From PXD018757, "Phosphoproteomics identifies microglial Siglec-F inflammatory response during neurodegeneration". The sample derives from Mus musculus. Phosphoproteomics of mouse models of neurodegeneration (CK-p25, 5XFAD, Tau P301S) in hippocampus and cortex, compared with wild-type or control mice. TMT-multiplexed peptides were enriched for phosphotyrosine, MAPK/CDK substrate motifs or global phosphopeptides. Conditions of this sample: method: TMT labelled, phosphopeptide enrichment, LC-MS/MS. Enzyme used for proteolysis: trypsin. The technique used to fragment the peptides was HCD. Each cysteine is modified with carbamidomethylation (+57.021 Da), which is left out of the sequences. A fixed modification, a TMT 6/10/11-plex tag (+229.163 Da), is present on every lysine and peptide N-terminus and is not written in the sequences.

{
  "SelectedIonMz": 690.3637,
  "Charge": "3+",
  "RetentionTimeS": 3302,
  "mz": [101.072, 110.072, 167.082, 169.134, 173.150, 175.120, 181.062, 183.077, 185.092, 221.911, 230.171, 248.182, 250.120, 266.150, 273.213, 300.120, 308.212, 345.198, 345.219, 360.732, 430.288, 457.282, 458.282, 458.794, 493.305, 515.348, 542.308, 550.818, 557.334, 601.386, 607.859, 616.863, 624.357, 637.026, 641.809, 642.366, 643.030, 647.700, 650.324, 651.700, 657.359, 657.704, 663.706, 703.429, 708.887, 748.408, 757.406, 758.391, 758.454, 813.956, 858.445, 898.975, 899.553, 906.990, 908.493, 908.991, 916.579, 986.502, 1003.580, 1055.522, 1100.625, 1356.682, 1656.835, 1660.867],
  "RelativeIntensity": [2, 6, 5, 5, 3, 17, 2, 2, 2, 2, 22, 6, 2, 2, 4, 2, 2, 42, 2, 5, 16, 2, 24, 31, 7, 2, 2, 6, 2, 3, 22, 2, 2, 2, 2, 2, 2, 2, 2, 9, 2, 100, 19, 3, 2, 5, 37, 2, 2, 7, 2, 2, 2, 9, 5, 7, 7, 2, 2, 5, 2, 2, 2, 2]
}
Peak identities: Q immonium at 101.072; int(PS-H2O) at 167.082; y1 at 175.120; int(PS) at 185.092; cleaved tag at 230.171; int(PSD) at 300.120; y3-H2O++ at 308.212; b1 at 345.198; y4++ at 360.732; a2 at 430.288; b2 at 458.282; y6++ at 458.794; y7-H3PO4++ at 493.305; y2-NH3 at 515.348; y8-H3PO4++ at 557.334; y9-H3PO4++ at 607.859; b4-H2O at 624.357; b4 at 642.366; prec-H3PO4+++ at 657.704; y4-NH3 at 703.429; y11-H3PO4++ at 708.887; y13-H3PO4++ at 813.956; b6 at 858.445; y6-NH3 at 899.553; y6 at 916.579; b7 at 986.502; b8-H3PO4 at 1055.522
What it could be: {"DIPSDTQS[Phospho]PVSTKR": "secure"}
Formula: C79[13C]8H148N21[15N]2O32P; Calculated monoisotopic mass: 2068.0607 Da; Mass error: +4.1 ppm; Protein match: Myb-binding protein 1A (Mybbp1a, Q7TPV4); Taxon: Mus musculus; Precursor neutral mass: 2068.069 Da; Residues whose order the peaks leave open: P3-S4, D5-T6, P9-V10, S11-K13